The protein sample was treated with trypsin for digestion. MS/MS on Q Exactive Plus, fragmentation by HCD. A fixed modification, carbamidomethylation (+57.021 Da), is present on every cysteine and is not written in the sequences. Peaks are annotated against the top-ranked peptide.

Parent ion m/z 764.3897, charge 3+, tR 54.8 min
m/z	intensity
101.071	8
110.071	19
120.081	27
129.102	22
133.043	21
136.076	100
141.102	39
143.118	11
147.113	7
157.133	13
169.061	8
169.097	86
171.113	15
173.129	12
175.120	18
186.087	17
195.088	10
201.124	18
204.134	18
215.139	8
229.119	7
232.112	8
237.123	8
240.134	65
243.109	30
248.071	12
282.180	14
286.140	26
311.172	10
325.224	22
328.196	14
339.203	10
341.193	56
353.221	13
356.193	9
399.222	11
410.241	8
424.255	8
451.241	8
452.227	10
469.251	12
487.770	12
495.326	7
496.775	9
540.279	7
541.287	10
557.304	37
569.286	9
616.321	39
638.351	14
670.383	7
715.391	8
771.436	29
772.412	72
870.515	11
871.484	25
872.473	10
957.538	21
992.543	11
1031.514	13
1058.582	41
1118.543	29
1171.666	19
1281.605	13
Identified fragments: none
Best candidate: not identified
Observed mass: 2290.147 Da